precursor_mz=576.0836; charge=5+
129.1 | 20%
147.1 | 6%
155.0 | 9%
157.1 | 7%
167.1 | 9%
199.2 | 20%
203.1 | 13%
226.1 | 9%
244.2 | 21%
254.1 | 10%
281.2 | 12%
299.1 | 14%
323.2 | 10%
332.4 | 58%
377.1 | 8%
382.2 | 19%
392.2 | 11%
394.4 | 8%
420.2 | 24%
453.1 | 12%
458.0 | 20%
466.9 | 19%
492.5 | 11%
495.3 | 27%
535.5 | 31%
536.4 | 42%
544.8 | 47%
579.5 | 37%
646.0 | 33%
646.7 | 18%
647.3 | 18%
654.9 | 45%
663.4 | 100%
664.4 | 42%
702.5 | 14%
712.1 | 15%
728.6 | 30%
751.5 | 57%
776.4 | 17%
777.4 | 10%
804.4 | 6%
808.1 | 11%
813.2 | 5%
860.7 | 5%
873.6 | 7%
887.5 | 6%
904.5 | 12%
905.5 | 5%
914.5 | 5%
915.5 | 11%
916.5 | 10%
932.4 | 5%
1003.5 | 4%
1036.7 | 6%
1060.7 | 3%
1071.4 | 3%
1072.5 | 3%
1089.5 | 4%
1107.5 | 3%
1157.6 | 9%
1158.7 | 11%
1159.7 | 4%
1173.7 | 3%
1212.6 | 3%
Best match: QHEHGTNQSSVCLPSNPGVQLPAGGHPK 99%
Modifications: none; Elemental formula: C121H190N40O40S; Calculated mass: 2875.3784 Da; Mass error: +1.1 ppm; Cleavages seen: 13 of 27; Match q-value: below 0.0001; Protein match: Protein cordon-bleu (Cobl, Q5NBX1); Residues: 1000-1027; Species: Mus musculus; Neutral mass: 2875.382 Da; Order not fixed by the main ion series: Q1-N7, S9-C12, P14-N16, P22-A23, G24-H26
Peaks accounted for:
129.1 | 20% "y1-H2O+"
147.1 | 6% "y1+"
155.0 | 9% "unassigned"
157.1 | 7% "unassigned"
167.1 | 9% "unassigned"
199.2 | 20% "unassigned"
203.1 | 13% "unassigned"
226.1 | 9% "y2-H2O+"
244.2 | 21% "y2+"
254.1 | 10% "unassigned"
281.2 | 12% "unassigned"
299.1 | 14% "unassigned"
323.2 | 10% "unassigned"
332.4 | 58% "y7++"
377.1 | 8% "b3-H2O+"
382.2 | 19% "unassigned"
392.2 | 11% "unassigned"
394.4 | 8% "unassigned"
420.2 | 24% "y4-H2O+"
453.1 | 12% "unassigned"
458.0 | 20% "unassigned"
466.9 | 19% "b8++"
492.5 | 11% "unassigned"
495.3 | 27% "y5+"
535.5 | 31% "unassigned"
536.4 | 42% "unassigned"
544.8 | 47% "unassigned"
579.5 | 37% "y12++"
646.0 | 33% "unassigned"
646.7 | 18% "unassigned"
647.3 | 18% "unassigned"
654.9 | 45% "b12++"
663.4 | 100% "y7+"
664.4 | 42% "y7+ M+1"
702.5 | 14% "unassigned"
712.1 | 15% "unassigned"
728.6 | 30% "y15++"
751.5 | 57% "unassigned"
776.4 | 17% "y8+"
777.4 | 10% "y8+ M+1"
804.4 | 6% "b7+"
808.1 | 11% "unassigned"
813.2 | 5% "unassigned"
860.7 | 5% "b16++"
873.6 | 7% "unassigned"
887.5 | 6% "y9-NH3+"
904.5 | 12% "y9+"
905.5 | 5% "y9+ M+1"
914.5 | 5% "b8-H2O+"
915.5 | 11% "b8-NH3+"
916.5 | 10% "unassigned"
932.4 | 5% "b8+"
1003.5 | 4% "y10+"
1036.7 | 6% "unassigned"
1060.7 | 3% "y11+"
1071.4 | 3% "unassigned"
1072.5 | 3% "unassigned"
1089.5 | 4% "b10-NH3+"
1107.5 | 3% "b21++"
1157.6 | 9% "y12+"
1158.7 | 11% "unassigned"
1159.7 | 4% "unassigned"
1173.7 | 3% "unassigned"
1212.6 | 3% "unassigned"

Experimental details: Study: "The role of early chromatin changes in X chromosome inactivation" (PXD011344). Organism: Mus musculus. Recorded for this sample: strain: TX1072 female embryonic stem cell line or derived clone; material: embryonic stem cell nuclear extract; extract: anti-FLAG immunoprecipitation, on-bead digest. Digest: trypsin. The peptide ions were fragmented by HCD; the mass spectrometer was Orbitrap Fusion. Expect fragment mass errors of up to 0.5 m/z.